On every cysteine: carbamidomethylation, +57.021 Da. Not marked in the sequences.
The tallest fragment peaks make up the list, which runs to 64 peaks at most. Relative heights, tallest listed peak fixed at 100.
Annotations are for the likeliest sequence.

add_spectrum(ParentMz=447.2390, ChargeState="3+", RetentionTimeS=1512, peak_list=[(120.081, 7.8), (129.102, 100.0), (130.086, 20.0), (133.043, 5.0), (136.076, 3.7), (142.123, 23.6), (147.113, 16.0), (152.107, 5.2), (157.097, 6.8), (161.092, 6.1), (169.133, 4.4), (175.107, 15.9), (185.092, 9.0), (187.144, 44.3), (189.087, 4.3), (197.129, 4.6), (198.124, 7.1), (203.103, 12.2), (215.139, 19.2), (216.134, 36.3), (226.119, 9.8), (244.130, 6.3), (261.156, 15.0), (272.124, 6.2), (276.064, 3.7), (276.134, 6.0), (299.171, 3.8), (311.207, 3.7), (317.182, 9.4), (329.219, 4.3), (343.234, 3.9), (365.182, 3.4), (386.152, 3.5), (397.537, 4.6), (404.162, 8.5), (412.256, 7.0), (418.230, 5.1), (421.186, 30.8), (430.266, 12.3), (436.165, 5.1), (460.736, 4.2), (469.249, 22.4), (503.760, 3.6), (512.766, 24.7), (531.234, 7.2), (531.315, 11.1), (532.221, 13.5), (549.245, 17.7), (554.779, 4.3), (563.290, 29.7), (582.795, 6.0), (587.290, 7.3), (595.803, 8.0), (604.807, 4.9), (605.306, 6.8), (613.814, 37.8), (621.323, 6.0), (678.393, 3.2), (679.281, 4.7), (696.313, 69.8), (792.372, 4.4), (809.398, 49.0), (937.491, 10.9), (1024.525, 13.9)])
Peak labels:
147.11  y1 +K
261.16  y2 +N
421.19  y3 +C
549.25  y4 +Q
696.31  y5 +F
809.40  y6 +I
937.49  y7 +K
469.25  y7^2
1024.53  y8 +S
512.77  y8^2
563.29  y9^2 +T
613.81  y10^2 +T
215.14  b2 +IT
531.32  b5 +TSK
129.10  y1-H2O
130.09  y1-NH3
244.13  y2-NH3
404.16  y3-NH3
531.23  y4-H2O
532.22  y4-NH3
679.28  y5-NH3
792.37  y6-NH3
460.74  y7-NH3^2
503.76  y8-H2O^2
554.78  y9-NH3^2
604.81  y10-H2O^2
605.31  y10-NH3^2
197.13  b2-H2O
187.14  a2
161.09  int(TS-CO)
175.11  int(TT-CO)
185.09  int(TT-H2O)
189.09  int(TS)
198.12  int(SK-H2O)
203.10  int(TT)
216.13  int(SK)
276.13  int(FQ)
299.17  int(TSK-H2O)
311.21  int(SKI-H2O)
317.18  int(TSK)
329.22  int(SKI)
418.23  int(TTSK)
430.27  int(TSKI)
436.17  int(FQC)
120.08  F immonium
133.04  C(cam) immonium
Peptide: ITTSKIFQCNK
Match confidence: 0.99
Theoretical neutral mass: 1338.6966 Da | Intensity explained: 87% | Bonds covered: 10 of 10 | Precursor neutral mass: 1338.695 Da | Residues whose order the peaks leave open: none

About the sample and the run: Conditions of this sample: run type: standard. Fragmentation: HCD. Origin: chemical peptide synthesis.